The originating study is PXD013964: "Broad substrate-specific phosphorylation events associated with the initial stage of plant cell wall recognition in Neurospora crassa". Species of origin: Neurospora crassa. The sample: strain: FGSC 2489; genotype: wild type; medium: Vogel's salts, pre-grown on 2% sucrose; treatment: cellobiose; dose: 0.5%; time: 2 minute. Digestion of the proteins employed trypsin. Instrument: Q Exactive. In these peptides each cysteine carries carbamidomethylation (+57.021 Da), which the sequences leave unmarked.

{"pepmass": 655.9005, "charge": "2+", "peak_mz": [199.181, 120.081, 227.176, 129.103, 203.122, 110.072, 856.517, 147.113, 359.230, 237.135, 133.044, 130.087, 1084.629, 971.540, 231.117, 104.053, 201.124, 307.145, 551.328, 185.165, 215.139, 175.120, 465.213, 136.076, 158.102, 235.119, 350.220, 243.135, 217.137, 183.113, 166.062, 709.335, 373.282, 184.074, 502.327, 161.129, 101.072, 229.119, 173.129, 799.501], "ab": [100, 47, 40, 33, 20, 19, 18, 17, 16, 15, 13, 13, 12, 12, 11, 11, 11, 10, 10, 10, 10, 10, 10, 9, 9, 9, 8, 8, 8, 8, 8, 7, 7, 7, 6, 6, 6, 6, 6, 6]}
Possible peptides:
1. IILDGPSLELLK, confident, 99%
Modifications: none | Explained intensity: 44% | Observed mass: 1309.786 Da | Stretches of unproven order: P6-L8
Fragment annotation:
a(2)	199.181
b(2)	227.176
y(1)-H2O	129.103
y(8)	856.517
y(1)	147.113
y(1)-NH3	130.087
y(10)	1084.629
y(9)	971.540
y(3)	373.282
y(4)	502.327
y(7)	799.501